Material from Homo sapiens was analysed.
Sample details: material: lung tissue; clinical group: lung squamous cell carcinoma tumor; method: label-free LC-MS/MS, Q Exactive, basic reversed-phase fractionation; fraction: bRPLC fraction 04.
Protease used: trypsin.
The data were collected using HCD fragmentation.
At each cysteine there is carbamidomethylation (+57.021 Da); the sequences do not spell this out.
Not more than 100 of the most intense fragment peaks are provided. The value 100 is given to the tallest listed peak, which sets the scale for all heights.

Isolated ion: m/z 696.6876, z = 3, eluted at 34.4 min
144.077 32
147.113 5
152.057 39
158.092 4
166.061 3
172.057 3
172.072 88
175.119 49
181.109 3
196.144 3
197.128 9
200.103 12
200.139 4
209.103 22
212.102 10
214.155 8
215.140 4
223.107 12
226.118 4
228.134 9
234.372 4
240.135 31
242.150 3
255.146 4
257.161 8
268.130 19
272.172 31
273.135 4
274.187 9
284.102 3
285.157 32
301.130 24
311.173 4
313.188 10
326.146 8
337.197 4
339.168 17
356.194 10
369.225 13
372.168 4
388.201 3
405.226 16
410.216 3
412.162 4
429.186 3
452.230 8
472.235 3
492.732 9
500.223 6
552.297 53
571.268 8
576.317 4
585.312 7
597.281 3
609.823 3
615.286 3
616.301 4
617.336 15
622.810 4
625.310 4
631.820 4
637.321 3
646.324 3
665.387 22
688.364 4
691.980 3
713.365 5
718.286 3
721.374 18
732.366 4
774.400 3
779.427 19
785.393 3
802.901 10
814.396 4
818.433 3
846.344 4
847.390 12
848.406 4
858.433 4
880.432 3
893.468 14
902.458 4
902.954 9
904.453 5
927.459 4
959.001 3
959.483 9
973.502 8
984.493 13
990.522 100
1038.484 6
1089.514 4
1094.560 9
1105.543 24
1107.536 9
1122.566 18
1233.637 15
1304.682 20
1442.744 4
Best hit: (+43.01)-QLAQYHAKDPNNLFMVR (secure)
Mods: carbamylation on the N-terminus; Elemental formula: C92H142N28O26S; Calculated mass: 2087.0371 Da; From protein: 26S proteasome non-ATPase regulatory subunit 2 (PSMD2, Q13200); Protein positions: 747-763; Protein's organism: Homo sapiens
Fragment ions:
990.522  y8
172.072  b1
552.297  y4
175.119  y1
285.157  b2
144.077  a1
1105.543  y9
301.130  internal-YH
665.387  y5
209.103  internal-HA
1304.682  y11
779.427  y6
268.130  b2-NH3
721.374  y12^2
339.168  b3-NH3
405.226  y3
1233.637  y10
893.468  y7
200.103  internal-AQ
802.901  y13^2
313.188  internal-LAQ
356.194  b3
212.102  internal-PN
228.134  internal-NL
274.187  y2
452.230  internal-HAKD
326.146  internal-PNN
973.502  y8-NH3
257.161  a2
500.223  internal-AQYH
337.197  internal-HAK
372.168  internal-YHA
273.135  internal-YH-CO
158.092  y1-NH3
200.139  internal-AK
902.458  y15^2
858.433  y14-NH3^2
181.109  internal-HA-CO
959.001  y16^2
388.201  y3-NH3
646.324  b11-H2O^2
429.186  internal-QYH